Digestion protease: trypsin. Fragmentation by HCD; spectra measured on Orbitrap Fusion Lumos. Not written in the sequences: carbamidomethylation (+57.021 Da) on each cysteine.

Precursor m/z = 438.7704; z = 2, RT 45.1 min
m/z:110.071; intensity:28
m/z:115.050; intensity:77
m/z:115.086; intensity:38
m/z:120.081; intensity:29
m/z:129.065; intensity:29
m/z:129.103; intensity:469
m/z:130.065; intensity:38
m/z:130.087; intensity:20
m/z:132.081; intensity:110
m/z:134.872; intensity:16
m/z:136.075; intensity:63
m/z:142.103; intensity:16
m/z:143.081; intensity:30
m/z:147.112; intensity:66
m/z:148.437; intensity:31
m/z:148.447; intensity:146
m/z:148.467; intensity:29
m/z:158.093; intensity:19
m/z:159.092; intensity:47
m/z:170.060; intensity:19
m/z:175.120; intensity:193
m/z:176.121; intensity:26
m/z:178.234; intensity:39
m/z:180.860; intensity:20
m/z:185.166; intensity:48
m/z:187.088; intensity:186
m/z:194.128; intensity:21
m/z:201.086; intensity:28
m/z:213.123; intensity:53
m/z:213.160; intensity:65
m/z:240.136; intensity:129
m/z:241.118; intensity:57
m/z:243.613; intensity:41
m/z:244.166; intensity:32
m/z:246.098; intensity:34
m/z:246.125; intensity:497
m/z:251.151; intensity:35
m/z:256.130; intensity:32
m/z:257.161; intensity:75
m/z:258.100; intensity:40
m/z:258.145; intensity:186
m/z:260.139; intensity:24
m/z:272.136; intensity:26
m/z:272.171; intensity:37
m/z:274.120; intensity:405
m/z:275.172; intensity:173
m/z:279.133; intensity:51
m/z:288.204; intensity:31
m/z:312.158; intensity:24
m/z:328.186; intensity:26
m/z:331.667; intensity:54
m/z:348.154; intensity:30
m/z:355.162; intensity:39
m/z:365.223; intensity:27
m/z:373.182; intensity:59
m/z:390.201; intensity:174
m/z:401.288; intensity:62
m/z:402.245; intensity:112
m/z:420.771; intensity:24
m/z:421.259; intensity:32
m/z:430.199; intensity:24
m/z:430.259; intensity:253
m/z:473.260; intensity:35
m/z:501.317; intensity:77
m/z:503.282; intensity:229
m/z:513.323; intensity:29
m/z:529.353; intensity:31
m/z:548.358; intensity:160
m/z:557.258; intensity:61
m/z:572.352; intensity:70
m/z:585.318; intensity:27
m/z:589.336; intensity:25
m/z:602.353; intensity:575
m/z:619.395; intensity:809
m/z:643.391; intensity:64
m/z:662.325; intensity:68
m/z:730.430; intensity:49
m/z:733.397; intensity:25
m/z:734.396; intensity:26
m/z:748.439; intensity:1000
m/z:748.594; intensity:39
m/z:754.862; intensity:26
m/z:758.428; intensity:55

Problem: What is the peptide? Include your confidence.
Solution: KEAFLLR
How sure: high, 99%

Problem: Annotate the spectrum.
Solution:
y1 +R 175.120
y2 +L 288.204
y3 +L 401.288
y4 +F 548.358
y5 +A 619.395
y6 +E 748.439
b2 +KE 258.145
b5 +AFL 589.336
y1-NH3 158.093
y6-H2O 730.430
b2-H2O 240.136
b2-NH3 241.118
b3-NH3 312.158
p-NH3++ 430.259
EAF internal 348.154
imm F 120.081
y1 isotope 176.121

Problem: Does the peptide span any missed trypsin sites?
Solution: 1 missed: after K1.